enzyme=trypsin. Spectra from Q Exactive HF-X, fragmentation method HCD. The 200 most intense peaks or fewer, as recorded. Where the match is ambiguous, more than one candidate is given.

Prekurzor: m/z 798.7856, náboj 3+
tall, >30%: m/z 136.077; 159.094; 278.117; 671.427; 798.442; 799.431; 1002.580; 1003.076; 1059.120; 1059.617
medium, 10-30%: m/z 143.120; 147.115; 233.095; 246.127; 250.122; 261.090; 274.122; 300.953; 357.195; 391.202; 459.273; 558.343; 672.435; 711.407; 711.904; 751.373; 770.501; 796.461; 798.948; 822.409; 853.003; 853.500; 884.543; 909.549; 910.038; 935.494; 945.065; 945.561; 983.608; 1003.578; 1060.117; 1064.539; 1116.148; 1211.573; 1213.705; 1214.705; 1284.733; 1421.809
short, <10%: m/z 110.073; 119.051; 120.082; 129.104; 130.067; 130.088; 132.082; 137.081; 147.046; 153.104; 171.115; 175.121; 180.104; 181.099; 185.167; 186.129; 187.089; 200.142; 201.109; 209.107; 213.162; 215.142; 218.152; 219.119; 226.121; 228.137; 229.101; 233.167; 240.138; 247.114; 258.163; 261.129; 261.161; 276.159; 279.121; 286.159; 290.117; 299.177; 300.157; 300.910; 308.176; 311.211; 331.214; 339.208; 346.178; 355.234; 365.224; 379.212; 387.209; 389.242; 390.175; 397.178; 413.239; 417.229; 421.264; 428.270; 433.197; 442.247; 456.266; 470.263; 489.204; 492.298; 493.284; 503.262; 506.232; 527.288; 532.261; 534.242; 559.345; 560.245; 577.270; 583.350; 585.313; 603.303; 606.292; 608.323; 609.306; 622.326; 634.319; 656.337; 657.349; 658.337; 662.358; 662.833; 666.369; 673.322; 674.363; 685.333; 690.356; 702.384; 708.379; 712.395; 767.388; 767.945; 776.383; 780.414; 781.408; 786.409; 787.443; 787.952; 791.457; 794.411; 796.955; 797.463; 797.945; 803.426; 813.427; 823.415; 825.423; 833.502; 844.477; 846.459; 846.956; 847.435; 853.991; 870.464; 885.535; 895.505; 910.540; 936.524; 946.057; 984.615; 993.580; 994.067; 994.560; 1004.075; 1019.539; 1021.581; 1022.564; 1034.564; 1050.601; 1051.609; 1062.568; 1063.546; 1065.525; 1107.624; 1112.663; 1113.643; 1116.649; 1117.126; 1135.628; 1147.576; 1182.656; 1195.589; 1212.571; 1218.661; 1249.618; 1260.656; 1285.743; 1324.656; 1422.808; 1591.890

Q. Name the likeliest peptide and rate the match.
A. YNLDALLGIHATEVNVIVQGVR, 99%

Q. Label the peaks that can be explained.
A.
m/z 110.073: imm. H
m/z 136.077: imm. Y
m/z 137.081: imm. Y iso1
m/z 143.120: internal LG-CO
m/z 171.115: internal LG
m/z 175.121: y1
m/z 185.167: internal VI-CO
m/z 200.142: internal NL-CO
m/z 209.107: internal HA
m/z 213.162: internal VI
m/z 228.137: internal NL
m/z 250.122: a2
m/z 261.090: b2-NH3
m/z 278.117: b2
m/z 279.121: b2 iso1
m/z 308.176: internal GIH
m/z 331.214: y3
m/z 379.212: internal GIHA
m/z 391.202: b3
m/z 421.264: internal LGIH
m/z 442.247: y4-NH3
m/z 459.273: y4
m/z 489.204: b4-NH3
m/z 506.232: b4
m/z 558.343: y5
m/z 559.345: y5 iso1
m/z 560.245: b5-NH3
m/z 577.270: b5
m/z 662.358: a6
m/z 671.427: y6
m/z 672.435: y6 iso1
m/z 673.322: b6-NH3
m/z 690.356: b6
m/z 711.407: y13^2
m/z 711.904: y13^2 iso1
m/z 767.945: y14^2
m/z 770.501: y7
m/z 786.409: b7-NH3
m/z 796.461: y15^2
m/z 853.003: y16^2
m/z 853.500: y16^2 iso1
m/z 884.543: y8
m/z 909.549: y17^2
m/z 945.065: y18^2
m/z 945.561: y18^2 iso1
m/z 946.057: y18^2 iso2
m/z 983.608: y9
m/z 984.615: y9 iso1
m/z 993.580: y19-H2O^2
m/z 994.067: y19-NH3^2
m/z 994.560: y19-NH3^2 iso1
m/z 1002.580: y19^2
m/z 1003.076: y19^2 iso1
m/z 1003.578: y19^2 iso2
m/z 1004.075: y19^2 iso3
m/z 1050.601: y20-NH3^2
m/z 1059.120: y20^2
m/z 1059.617: y20^2 iso1
m/z 1060.117: y20^2 iso2
m/z 1107.624: y21-NH3^2
m/z 1112.663: y10
m/z 1116.148: y21^2
m/z 1116.649: y21^2 iso1
m/z 1213.705: y11
m/z 1214.705: y11 iso1
m/z 1284.733: y12
m/z 1285.743: y12 iso1
m/z 1421.809: y13
m/z 1422.808: y13 iso1
Looks chimeric with: SWLM[+15.9949]ELAEEQFAK/2 at m/z 799.39, with y1 147.115, y2 218.152, b2 274.122, y3 365.224, b3 387.209, y4 493.284, b4 534.242, y5 622.326, y6 751.373, y7 822.409, y8 935.494, y9 1064.539, y10 1211.573, y11 1324.656